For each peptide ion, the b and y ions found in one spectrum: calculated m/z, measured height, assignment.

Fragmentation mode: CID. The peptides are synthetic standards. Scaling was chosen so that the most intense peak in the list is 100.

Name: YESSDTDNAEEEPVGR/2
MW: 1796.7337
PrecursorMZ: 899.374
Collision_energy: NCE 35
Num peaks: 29
293.113 7 b2+
331.209 1 y3+
380.145 5 b3+
428.262 100 y4+
557.304 48 y5+
558.252 5 y10++
582.204 9 b5+
666.289 2 y12++
683.252 5 b6+
686.347 35 y6+
709.805 1 y13++
753.321 35 y14++
798.279 12 b7+
815.389 45 y7+
886.427 22 y8+
912.322 3 b8+
983.359 14 b9+
1000.469 34 y9+
1112.401 12 b10+
1115.496 30 y10+
1216.544 35 y11+
1241.444 21 b11+
1331.571 15 y12+
1370.487 55 b12+
1418.603 15 y13+
1467.539 1 b13+
1505.635 20 y14+
1566.608 18 b14+
1623.629 4 b15+

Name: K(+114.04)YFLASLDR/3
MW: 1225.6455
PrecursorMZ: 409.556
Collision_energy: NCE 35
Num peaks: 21
175.119 5 y1+
202.119 4 y3++
245.635 38 y4++
277.142 4 b3++
281.153 23 y5++
290.146 30 y2+
333.684 17 b4++
337.695 6 y6++
369.203 46 b5++
403.230 100 y3+
406.208 6 b2+
469.261 9 b7++
490.262 80 y4+
492.761 3 y8++
526.774 2 b8++
553.277 30 b3+
561.299 26 y5+
666.361 28 b4+
674.383 5 y6+
737.398 19 b5+
824.430 2 b6+

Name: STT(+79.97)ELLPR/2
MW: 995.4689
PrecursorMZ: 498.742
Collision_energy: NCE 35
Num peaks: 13
175.119 12 y1+
189.087 6 b2+
272.172 100 y2+
314.195 2 y5++
370.101 7 b3+
385.256 69 y3+
404.702 69 y6++
455.226 24 y7++
612.228 23 b5+
627.382 29 y5+
725.312 28 b6+
808.396 17 y6+
822.365 3 b7+

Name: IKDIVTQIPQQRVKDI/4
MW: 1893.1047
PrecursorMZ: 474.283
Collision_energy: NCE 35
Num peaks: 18
285.186 3 b5++
328.526 7 y8+++
335.710 4 b6++
366.221 2 y9+++
399.740 6 b7++
408.907 3 y10+++
442.589 36 y11+++
456.282 17 b8++
492.285 100 y8++
548.827 14 y9++
550.002 10 b14+++
569.366 6 b5+
588.344 3 b15+++
594.348 4 y15+++
612.857 14 y10++
663.380 12 y11++
670.413 2 b6+
798.472 6 b7+

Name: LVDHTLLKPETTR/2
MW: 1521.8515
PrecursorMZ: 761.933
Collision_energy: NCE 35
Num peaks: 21
377.214 8 y3+
465.246 8 b4+
506.257 2 y4+
529.814 6 y9++
566.293 15 b5+
598.343 81 y10++
603.310 100 y5+
655.857 38 y11++
674.877 5 b12++
679.377 26 b6+
705.391 8 y12++
731.405 64 y6+
792.461 40 b7+
844.489 51 y7+
920.556 18 b8+
957.573 45 y8+
1058.620 31 y9+
1146.652 6 b10+
1195.679 2 y10+
1310.706 4 y11+
1348.747 2 b12+

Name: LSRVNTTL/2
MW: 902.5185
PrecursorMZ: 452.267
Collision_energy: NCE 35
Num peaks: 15
132.102 10 y1+
201.123 3 b2+
233.150 40 y2+
334.197 8 y3+
336.195 3 b6++
357.224 15 b3+
386.719 100 b7++
395.725 5 y7++
456.293 2 b4+
547.309 5 y5+
570.336 26 b5+
671.383 60 b6+
703.410 8 y6+
772.431 68 b7+
790.442 8 y7+